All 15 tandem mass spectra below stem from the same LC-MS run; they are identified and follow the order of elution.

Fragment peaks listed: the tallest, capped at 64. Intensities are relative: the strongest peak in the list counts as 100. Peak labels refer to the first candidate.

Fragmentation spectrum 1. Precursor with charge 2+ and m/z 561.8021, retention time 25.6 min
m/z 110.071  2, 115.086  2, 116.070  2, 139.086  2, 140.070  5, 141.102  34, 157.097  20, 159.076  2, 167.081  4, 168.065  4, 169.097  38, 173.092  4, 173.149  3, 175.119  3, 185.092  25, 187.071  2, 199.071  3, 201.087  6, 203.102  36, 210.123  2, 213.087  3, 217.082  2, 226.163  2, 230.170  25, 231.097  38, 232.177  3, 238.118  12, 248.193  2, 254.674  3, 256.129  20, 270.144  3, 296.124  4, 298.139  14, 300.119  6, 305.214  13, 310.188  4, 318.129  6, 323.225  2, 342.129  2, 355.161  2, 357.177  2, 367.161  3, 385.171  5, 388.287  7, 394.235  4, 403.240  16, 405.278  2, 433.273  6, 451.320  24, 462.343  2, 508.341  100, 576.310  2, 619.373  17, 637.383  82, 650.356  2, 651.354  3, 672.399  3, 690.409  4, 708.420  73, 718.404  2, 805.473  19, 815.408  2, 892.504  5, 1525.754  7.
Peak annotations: 451.32: y1 | 508.34: y2 | 637.38: y3 | 708.42: y4 | 805.47: y5 | 403.24: y5++ | 892.50: y6 | 231.10: b2 | 318.13: b3 | 619.37: y3-H2O | 690.41: y4-H2O | 394.24: y5-H2O++ | 213.09: b2-H2O | 300.12: b3-H2O | 203.10: a2 | 141.10: PA-CO internal | 157.10: SP-CO internal | 159.08: EG-CO internal | 167.08: SP-H2O internal | 169.10: PA internal | 173.09: AE-CO internal | 185.09: SP internal | 187.07: EG internal | 199.07: ES-H2O internal | 201.09: AE internal | 217.08: ES internal | 238.12: SPA-H2O internal | 256.13: SPA internal | 298.14: PAE internal | 355.16: PAEG internal | 385.17: ESPA internal | 305.21: whole tag
Proposed peptides:
* TESPAEGK(+304.21), very strong, 99%
Formula: C41[13C]7H80N10[15N]2O18; Explained intensity: 84%

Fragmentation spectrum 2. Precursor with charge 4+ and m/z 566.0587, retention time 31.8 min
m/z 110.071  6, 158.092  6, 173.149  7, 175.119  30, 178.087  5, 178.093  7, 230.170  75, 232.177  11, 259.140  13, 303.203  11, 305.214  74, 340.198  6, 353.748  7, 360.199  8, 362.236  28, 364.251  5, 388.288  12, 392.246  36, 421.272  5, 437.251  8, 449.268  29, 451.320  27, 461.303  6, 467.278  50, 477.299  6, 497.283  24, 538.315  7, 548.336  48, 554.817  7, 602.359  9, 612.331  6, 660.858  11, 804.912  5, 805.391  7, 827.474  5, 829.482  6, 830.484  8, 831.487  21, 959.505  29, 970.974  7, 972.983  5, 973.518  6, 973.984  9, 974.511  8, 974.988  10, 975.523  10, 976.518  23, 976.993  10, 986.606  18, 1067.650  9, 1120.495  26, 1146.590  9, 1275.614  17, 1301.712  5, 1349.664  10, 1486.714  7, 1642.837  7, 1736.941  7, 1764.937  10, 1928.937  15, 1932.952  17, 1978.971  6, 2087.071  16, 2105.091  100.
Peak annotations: 175.12: y1 | 497.28: y4 | 986.61: y6 | 1301.71: y9 | 1642.84: y12 | 362.24: b1 | 1275.61: b9 | 1764.94: b11 | 158.09: y1-NH3 | 602.36: b3-NH3 | 827.47: b5-H2O | 1736.94: a11 | 305.21: whole tag
Proposed peptides:
* (+304.21)-GTRPEDEADGK(+304.21)PPQR, strong, 85%
Formula: C83[13C]14H159N25[15N]4O32; Explained intensity: 23%

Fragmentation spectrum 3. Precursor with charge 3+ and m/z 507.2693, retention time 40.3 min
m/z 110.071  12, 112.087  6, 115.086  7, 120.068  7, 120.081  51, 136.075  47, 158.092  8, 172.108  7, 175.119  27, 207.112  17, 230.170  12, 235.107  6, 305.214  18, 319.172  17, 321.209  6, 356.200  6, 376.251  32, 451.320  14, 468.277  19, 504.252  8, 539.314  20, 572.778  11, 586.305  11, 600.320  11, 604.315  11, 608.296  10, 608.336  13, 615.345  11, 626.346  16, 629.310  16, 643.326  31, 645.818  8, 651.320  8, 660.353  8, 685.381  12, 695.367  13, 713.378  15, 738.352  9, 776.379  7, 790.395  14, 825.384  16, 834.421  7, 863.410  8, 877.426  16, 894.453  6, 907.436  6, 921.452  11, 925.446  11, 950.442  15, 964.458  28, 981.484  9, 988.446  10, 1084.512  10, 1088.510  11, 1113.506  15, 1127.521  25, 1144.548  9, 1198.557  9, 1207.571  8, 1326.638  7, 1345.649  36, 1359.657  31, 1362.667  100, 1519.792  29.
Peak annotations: 175.12: y1 | 319.17: y3 | 660.35: y7 | 894.45: y9 | 981.48: y10 | 1144.55: y11 | 572.78: y11++ | 376.25: b1 | 539.31: b2 | 626.35: b3 | 713.38: b4 | 158.09: y1-NH3 | 586.31: y6-NH3 | 643.33: y7-NH3 | 790.40: y8-NH3 | 877.43: y9-NH3 | 964.46: y10-NH3 | 1127.52: y11-NH3 | 608.34: b3-H2O | 695.37: b4-H2O | 685.38: a4 | 1519.79: p | 207.11: SF-CO internal | 235.11: SF internal | 112.09: imm(R-NH3) | 120.08: imm(F) | 136.08: imm(Y) | 305.21: whole tag
Proposed peptides:
* (+304.21)-AYSSFGGGR(+14.02)GSR, strong, 85%
Formula: C59[13C]7H103N19[15N]2O20; Explained intensity: 51%

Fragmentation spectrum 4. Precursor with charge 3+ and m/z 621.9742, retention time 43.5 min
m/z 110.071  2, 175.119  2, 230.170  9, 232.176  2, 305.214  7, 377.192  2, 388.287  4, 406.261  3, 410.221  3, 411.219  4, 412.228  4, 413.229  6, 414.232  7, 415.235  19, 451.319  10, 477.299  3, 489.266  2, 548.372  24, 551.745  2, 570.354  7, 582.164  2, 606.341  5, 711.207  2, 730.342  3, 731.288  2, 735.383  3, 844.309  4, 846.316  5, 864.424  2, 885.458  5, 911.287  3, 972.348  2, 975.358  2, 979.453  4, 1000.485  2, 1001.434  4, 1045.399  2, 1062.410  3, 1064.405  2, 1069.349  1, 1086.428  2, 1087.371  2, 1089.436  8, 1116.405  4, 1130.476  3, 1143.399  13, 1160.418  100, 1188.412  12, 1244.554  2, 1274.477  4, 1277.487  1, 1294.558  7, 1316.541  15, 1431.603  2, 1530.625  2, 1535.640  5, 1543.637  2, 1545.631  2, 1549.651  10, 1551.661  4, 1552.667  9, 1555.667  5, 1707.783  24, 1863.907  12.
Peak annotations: 451.32: y1 | 548.37: y2 | 885.46: y5 | 1000.49: y6 | 406.26: b1 | 477.30: b2 | 606.34: b3 | 735.38: b4 | 864.42: b5 | 979.45: b6 | 1316.54: b9 | 1863.91: p | 305.21: whole tag
Proposed peptides:
* (+304.21)-TAEEEDEADPK(+304.21) + a sodium ion in place of a proton (+21.982 Da) (site open), strong, 90%

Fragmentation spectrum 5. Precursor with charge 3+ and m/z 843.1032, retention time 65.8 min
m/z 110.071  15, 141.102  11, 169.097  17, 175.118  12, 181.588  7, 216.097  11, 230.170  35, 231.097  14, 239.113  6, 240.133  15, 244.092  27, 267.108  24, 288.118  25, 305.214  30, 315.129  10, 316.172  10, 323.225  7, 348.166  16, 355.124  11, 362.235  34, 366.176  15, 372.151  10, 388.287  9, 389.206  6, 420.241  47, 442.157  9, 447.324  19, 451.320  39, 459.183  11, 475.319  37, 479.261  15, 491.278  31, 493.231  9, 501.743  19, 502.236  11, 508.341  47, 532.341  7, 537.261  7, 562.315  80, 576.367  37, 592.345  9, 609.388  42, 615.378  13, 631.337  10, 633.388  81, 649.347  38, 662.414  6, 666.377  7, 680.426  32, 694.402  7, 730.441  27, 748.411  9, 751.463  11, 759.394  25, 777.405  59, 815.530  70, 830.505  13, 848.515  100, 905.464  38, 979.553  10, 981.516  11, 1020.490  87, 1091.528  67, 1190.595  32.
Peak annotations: 451.32: y1 | 508.34: y2 | 609.39: y3 | 680.43: y4 | 751.46: y5 | 848.52: y6 | 979.55: y7 | 420.24: b1 | 491.28: b2 | 562.32: b3 | 649.35: b4 | 777.41: b5 | 905.46: b6 | 1020.49: b7 | 1091.53: b8 | 1190.60: b9 | 662.41: y4-H2O | 830.51: y6-H2O | 631.34: b4-H2O | 759.39: b5-H2O | 141.10: PA-CO internal | 169.10: PA internal | 216.10: SQ internal | 231.10: TE internal | 240.13: PAA internal | 244.09: QD internal | 288.12: TEG internal | 315.13: QDA internal | 372.15: QQD internal | 459.18: SQQD internal | 305.21: whole tag
Proposed peptides:
* (+304.21)-N(+0.98)AASQQDAVTEGAMPAATGK(+304.21), very strong, 99%
Formula: C93[13C]14H177N25[15N]4O38S; Explained intensity: 62%

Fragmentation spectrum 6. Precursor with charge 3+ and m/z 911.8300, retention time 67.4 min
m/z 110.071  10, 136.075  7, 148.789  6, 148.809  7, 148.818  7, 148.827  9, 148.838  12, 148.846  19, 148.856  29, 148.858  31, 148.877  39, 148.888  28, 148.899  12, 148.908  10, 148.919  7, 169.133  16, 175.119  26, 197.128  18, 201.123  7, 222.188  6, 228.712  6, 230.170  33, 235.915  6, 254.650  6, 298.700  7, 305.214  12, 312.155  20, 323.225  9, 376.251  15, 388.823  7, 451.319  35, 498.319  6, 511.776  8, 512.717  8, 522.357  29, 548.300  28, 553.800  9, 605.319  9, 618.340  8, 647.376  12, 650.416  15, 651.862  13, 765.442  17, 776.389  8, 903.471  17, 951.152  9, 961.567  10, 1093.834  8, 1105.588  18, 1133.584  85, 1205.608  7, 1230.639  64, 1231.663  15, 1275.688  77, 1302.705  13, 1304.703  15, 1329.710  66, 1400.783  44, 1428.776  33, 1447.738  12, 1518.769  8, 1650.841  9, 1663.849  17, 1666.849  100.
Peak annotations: 451.32: y1 | 522.36: y2 | 650.42: y3 | 765.44: y4 | 1304.70: y9 | 647.38: b3 | 1133.58: b8 | 1230.64: b9 | 1329.71: b10 | 1428.78: b11 | 1105.59: a8 | 1400.78: a11 | 312.16: PVD internal | 305.21: whole tag
Proposed peptides:
* (+304.21)-GREPSSSQPVVPVDVEDQAK(+304.21) isolated at M+1, strong, 90%
Formula: C105[13C]14H196N28[15N]4O40; Explained intensity: 37%

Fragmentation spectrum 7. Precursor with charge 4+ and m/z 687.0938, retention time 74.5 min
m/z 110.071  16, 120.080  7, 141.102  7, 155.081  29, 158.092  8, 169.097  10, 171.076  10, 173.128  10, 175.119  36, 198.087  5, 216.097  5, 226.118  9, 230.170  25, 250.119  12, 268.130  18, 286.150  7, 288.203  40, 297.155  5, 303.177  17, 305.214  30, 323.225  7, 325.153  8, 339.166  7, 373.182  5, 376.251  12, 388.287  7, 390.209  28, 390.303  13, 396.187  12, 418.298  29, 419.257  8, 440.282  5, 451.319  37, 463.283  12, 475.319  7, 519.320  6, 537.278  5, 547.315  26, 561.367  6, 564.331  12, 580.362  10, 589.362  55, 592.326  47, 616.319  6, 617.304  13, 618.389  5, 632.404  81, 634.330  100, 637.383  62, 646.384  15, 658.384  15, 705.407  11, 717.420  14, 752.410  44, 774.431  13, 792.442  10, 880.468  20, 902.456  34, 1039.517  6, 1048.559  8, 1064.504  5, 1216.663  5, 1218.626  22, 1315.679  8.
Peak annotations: 175.12: y1 | 288.20: y2 | 902.46: y8 | 1039.52: y9 | 376.25: b1 | 463.28: b2 | 592.33: b3 | 705.41: b4 | 792.44: b5 | 158.09: y1-NH3 | 774.43: b5-H2O | 564.33: a3 | 110.07: imm(H) | 305.21: whole tag
Proposed peptides:
* (+304.21)-ASEISIDDEELAQHPATTEDIR isolated at M+1, strong, 90%
Formula: C109[13C]7H187N29[15N]2O45; Explained intensity: 25%

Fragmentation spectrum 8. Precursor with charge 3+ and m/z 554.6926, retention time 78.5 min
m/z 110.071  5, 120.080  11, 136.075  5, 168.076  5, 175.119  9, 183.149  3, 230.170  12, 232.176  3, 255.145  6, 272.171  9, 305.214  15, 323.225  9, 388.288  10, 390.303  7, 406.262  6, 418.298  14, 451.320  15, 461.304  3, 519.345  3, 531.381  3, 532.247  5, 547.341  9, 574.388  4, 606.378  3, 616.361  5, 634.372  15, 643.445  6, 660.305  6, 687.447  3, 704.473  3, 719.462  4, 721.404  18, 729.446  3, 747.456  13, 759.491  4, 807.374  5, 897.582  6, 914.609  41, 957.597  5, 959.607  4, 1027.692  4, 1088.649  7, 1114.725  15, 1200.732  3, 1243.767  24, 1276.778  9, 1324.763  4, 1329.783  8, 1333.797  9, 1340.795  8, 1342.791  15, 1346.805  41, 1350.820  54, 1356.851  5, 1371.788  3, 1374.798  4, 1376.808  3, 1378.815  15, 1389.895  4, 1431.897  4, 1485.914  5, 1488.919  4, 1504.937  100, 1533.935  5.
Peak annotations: 175.12: y1 | 272.17: y2 | 704.47: y3 | 914.61: y5 | 1027.69: y6 | 1114.73: y7 | 1243.77: y8 | 418.30: b1 | 547.34: b2 | 634.37: b3 | 747.46: b4 | 957.60: b6 | 1389.90: b7 | 255.15: y2-NH3 | 687.45: y3-NH3 | 897.58: y5-NH3 | 616.36: b3-H2O | 729.45: b4-H2O | 390.30: a1 | 519.35: a2 | 606.38: a3 | 719.46: a4 | 643.45: PIK(+304.21) internal | 305.21: whole tag
Proposed peptides:
* (+304.21)-IESLPIK(+304.21)PR isolated at M+1, very strong, 99%
Formula: C64[13C]14H135N15[15N]4O19; Explained intensity: 34%

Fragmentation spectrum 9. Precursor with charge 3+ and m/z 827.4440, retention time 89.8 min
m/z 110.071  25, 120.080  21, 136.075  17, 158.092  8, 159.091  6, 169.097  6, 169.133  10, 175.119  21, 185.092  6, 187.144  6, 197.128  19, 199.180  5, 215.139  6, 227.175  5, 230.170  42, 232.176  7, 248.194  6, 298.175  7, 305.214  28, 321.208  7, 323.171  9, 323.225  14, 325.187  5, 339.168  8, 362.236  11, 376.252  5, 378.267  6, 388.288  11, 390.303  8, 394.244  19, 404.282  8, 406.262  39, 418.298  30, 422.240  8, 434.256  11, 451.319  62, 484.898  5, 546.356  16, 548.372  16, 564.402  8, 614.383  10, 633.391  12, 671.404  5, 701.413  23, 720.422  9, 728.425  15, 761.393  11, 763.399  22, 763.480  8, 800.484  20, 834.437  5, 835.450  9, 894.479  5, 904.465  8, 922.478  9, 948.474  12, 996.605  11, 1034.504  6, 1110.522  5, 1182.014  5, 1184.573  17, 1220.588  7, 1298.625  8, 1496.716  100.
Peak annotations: 451.32: y1 | 614.38: y2 | 701.41: y3 | 800.48: y4 | 996.61: y6 | 418.30: b1 | 546.36: b2 | 633.39: b3 | 720.42: b4 | 835.45: b5 | 922.48: b6 | 1184.57: b8 | 1298.63: b9 | 904.47: b6-H2O | 390.30: a1 | 894.48: a6 | 120.08: imm(F) | 136.08: imm(Y) | 305.21: whole tag
Proposed peptides:
* (+304.21)-IQSSN(+0.98)SFDNVSPVVSYK(+304.21), very strong, 99%
Formula: C98[13C]14H176N22[15N]4O36; Explained intensity: 36%

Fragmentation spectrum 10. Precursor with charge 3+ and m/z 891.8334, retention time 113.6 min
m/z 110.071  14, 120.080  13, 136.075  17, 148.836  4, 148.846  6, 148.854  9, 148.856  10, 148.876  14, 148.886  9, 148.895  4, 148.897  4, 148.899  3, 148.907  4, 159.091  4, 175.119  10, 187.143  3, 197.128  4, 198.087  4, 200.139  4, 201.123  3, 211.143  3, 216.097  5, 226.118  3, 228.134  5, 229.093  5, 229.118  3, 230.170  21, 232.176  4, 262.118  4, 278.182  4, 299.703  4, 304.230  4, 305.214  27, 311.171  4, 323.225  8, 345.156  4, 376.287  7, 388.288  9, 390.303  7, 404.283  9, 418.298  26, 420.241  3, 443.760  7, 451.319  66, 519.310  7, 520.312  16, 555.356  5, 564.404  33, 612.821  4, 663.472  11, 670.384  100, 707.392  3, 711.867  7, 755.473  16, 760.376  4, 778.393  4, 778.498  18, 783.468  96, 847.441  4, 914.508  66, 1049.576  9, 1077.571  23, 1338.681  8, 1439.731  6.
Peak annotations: 451.32: y1 | 564.40: y2 | 663.47: y3 | 778.50: y4 | 418.30: b1 | 555.36: b2 | 278.18: b2++ | 670.38: b3 | 783.47: b4 | 914.51: b5 | 1077.57: b6 | 612.82: b7++ | 1338.68: b8 | 1439.73: b9 | 390.30: a1 | 755.47: a4 | 1049.58: a6 | 198.09: NT-H2O internal | 200.14: LN-CO internal | 201.12: DL-CO internal | 216.10: NT internal | 228.13: LN internal | 229.09: NN internal | 229.12: DL internal | 262.12: FN internal | 110.07: imm(H) | 120.08: imm(F) | 136.08: imm(Y) | 305.21: whole tag
Proposed peptides:
* (+304.21)-LHDLMYFNTLNNIDVIK(+304.21) isolated at M+2, very strong, 99%
Formula: C110[13C]14H197N25[15N]4O33S; Explained intensity: 73%

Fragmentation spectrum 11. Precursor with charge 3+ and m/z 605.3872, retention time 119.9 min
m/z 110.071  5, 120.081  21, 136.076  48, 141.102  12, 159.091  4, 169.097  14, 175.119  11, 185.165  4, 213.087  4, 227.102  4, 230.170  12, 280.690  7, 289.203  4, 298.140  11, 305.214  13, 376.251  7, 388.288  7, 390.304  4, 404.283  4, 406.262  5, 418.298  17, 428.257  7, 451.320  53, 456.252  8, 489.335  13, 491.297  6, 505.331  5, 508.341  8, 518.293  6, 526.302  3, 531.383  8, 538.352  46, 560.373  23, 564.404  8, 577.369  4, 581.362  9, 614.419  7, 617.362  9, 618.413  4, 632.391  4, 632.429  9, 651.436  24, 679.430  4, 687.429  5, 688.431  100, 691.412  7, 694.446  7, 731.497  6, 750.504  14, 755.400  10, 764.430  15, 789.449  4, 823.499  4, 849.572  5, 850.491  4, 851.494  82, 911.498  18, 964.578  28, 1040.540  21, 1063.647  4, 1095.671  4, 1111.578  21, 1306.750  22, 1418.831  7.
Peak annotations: 451.32: y1 | 538.35: y2 | 651.44: y3 | 750.50: y4 | 849.57: y5 | 376.25: b1 | 489.34: b2 | 560.37: b3 | 688.43: b4 | 851.49: b5 | 964.58: b6 | 1063.65: b7 | 823.50: a5 | 136.08: imm(Y) | 305.21: whole tag
Proposed peptides:
* (+304.21)-ALAQYLVVLSK(+304.21) isolated at M+1, very strong, 99%
Formula: C73[13C]14H147N15[15N]4O21; Explained intensity: 53%

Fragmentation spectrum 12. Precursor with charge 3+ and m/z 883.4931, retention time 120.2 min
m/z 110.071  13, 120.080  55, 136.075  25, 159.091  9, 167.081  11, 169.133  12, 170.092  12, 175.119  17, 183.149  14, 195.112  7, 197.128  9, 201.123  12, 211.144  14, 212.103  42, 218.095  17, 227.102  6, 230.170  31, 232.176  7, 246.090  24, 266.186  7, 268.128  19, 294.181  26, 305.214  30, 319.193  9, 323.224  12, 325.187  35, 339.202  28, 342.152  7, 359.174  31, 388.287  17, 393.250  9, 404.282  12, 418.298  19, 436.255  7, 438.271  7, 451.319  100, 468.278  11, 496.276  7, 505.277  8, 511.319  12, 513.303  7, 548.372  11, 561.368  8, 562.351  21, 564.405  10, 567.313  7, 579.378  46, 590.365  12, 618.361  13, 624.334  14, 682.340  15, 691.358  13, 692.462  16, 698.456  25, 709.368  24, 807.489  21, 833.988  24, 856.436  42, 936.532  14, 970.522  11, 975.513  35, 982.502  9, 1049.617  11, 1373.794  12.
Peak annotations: 451.32: y1 | 579.38: y2 | 692.46: y3 | 807.49: y4 | 936.53: y5 | 1049.62: y6 | 1373.79: y9 | 833.99: y12++ | 246.09: b2 | 359.17: b3 | 982.50: b9 | 561.37: y2-H2O | 562.35: y2-NH3 | 342.15: b3-NH3 | 218.10: a2 | 294.18: PPV internal | 325.19: PNL internal | 339.20: PLQ internal | 436.26: PLQP internal | 438.27: PNLL internal | 496.28: PSTPL internal | 505.28: PPVPN internal | 567.31: PNLLE internal | 618.36: PPVPNL internal | 624.33: PSTPLQ internal | 682.34: PNLLED internal | 305.21: whole tag
Proposed peptides:
* NMLPSTPLQPPVPNLLEDIQK(+304.21), very strong, 99%
Formula: C113[13C]7H199N27[15N]2O35S; Explained intensity: 48%

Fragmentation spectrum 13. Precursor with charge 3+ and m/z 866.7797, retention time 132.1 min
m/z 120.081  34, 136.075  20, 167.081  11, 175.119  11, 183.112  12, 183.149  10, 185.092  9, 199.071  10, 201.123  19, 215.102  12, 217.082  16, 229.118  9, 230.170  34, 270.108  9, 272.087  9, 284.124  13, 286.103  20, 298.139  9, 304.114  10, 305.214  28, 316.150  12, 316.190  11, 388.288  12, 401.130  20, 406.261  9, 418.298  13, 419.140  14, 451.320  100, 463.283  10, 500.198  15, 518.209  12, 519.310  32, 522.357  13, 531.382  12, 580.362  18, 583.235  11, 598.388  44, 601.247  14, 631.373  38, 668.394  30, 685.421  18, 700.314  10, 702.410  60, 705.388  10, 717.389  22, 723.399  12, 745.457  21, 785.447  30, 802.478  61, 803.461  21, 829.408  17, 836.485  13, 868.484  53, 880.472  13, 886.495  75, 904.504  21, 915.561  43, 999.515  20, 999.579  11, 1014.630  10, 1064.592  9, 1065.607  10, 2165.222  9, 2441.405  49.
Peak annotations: 406.26: b1 | 463.28: b2 | 631.37: b4 | 702.41: b5 | 803.46: b6 | 904.50: b7 | 201.12: y2-H2O | 785.45: b6-H2O | 886.50: b7-H2O | 999.58: b8-H2O | 286.10: SDT-H2O internal | 298.14: LSD-H2O internal | 304.11: SDT internal | 316.15: LSD internal | 419.14: DSSE internal | 305.21: whole tag
Proposed peptides:
* (+304.21)-TGPAATTLSDTAAAESLVDSSEVT, strong, 90%
Formula: C102[13C]7H181N25[15N]2O45; Explained intensity: 28%

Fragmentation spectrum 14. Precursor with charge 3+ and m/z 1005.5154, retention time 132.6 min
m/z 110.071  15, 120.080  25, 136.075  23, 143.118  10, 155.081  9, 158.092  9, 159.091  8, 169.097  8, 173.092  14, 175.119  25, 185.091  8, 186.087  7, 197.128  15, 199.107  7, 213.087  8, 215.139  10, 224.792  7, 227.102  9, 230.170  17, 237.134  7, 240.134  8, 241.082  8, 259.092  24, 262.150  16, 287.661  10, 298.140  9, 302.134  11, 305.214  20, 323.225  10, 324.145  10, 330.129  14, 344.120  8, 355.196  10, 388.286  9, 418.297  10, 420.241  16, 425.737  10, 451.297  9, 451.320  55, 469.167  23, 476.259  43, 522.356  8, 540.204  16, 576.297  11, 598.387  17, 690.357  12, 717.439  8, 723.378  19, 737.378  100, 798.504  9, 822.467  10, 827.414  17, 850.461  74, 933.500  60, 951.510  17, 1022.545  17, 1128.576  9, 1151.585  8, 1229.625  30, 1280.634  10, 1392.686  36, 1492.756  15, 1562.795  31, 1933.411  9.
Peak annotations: 175.12: y1 | 262.15: y2 | 690.36: y5 | 827.41: y6 | 1128.58: y9 | 1229.63: y10 | 1392.69: y11 | 1562.80: y13 | 420.24: b1 | 737.38: b4 | 850.46: b5 | 951.51: b6 | 1022.55: b7 | 1151.59: b8 | 1280.63: b9 | 158.09: y1-NH3 | 933.50: b6-H2O | 822.47: a5 | 155.08: GP internal | 173.09: TA internal | 197.13: IT-H2O internal | 215.14: IT internal | 237.13: VH internal | 241.08: EE-H2O internal | 259.09: EE internal | 302.13: TAE internal | 324.15: HW internal | 330.13: AEE internal | 110.07: imm(H) | 136.08: imm(Y) | 159.09: imm(W) | 305.21: whole tag
Proposed peptides:
* (+304.21)-DGPYITAEEAVAVYTTTVHWLESR isolated at M+2, very strong, 99%
Formula: C130[13C]7H207N31[15N]2O43; Explained intensity: 61%

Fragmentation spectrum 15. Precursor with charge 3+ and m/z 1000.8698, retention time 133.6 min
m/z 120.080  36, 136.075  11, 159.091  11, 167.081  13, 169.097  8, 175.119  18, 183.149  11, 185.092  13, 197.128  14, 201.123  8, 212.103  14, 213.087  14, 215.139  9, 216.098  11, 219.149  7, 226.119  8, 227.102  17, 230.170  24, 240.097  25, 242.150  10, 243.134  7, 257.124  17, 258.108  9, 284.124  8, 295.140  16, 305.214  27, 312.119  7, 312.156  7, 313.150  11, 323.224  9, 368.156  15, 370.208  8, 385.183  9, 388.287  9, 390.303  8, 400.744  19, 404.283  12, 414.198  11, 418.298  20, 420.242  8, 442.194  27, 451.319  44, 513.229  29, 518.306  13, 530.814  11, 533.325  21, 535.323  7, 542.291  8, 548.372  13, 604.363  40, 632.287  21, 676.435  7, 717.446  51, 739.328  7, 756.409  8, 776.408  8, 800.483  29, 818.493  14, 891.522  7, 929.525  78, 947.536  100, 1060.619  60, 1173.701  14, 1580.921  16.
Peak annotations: 632.29: y6 | 418.30: b1 | 533.33: b2 | 604.36: b3 | 717.45: b4 | 818.49: b5 | 947.54: b6 | 1060.62: b7 | 1173.70: b8 | 800.48: b5-H2O | 929.53: b6-H2O | 390.30: a1 | 295.14: PSQ-H2O internal | 313.15: PSQ internal | 370.21: LQQ internal | 385.18: QQQ internal | 442.19: EPSQ internal | 513.23: PSQEA internal | 305.21: whole tag
Proposed peptides:
* (+304.21)-LDALTELLGTALQQQQLPEPSQEAT isolated at M+2, strong, 90%
Formula: C124[13C]7H217N31[15N]2O46; Explained intensity: 51%

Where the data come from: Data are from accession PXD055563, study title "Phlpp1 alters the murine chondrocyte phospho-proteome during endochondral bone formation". The sample derives from Mus musculus. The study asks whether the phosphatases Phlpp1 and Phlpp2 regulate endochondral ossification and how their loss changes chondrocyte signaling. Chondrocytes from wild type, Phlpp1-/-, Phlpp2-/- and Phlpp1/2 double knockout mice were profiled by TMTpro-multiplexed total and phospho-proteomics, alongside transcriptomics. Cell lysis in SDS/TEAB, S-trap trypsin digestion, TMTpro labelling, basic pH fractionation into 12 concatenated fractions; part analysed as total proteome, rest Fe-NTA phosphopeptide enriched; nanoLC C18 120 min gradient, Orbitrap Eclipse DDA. Recorded for this sample: material: chondrocytes; extract: total protein (unenriched); fraction: 05. Digestion enzyme: trypsin.